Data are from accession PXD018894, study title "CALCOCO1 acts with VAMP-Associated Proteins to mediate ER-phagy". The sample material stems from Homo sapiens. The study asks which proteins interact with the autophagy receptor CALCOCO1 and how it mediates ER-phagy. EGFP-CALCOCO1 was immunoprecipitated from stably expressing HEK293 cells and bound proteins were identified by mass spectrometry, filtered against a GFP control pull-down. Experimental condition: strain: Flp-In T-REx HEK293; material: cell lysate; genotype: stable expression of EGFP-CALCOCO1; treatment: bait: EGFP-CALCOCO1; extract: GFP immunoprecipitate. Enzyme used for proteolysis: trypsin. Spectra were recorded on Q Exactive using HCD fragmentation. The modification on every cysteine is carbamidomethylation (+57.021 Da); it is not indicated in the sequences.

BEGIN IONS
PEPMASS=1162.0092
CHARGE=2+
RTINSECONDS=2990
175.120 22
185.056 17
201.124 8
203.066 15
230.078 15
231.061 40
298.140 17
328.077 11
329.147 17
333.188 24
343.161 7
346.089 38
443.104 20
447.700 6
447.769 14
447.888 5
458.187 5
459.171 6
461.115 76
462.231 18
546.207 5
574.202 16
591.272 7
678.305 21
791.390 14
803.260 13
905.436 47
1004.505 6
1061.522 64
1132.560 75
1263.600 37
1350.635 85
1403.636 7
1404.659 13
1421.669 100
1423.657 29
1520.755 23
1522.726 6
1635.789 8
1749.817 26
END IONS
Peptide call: DDDDINDVASMAGVNLSEESAR
Est. probability: 99%
Formula: C91H147N27O42S
Theoretical neutral mass: 2321.9918 Da
Error: +5.2 ppm
Cleavages seen: 17 of 21
From protein: Transcription initiation factor TFIID subunit 4 (TAF4, O00268)
Location: 830-851
Organism: Homo sapiens
Precursor neutral mass: 2322.004 Da
Residues whose order the peaks leave open: N6-V8, S20-A21
Fragment matches: y(14)+ (1421.669) | y(13)+ (1350.635) | b(4)+ (461.115) | y(11)+ (1132.560) | y(10)+ (1061.522) | y(8)+ (905.436) | b(2)+ (231.061) | b(3)+ (346.089) | y(12)+ (1263.600) | y(17)+ (1749.817) | y(3)+ (333.188) | y(1)+ (175.120) | y(6)+ (678.305) | b(4)-H2O+ (443.104) | y(4)+ (462.231) | int NDV (329.147) | b(5)+ (574.202) | int ND (230.078) | a(2)+ (203.066) | y(7)+ (791.390) | b(3)-H2O+ (328.077) | int LS (201.124) | int DIN (343.161) | y(5)+ (591.272) | y(9)+ (1004.505) | int DDDI (459.171) | a(5)+ (546.207) | int DDIN (458.187)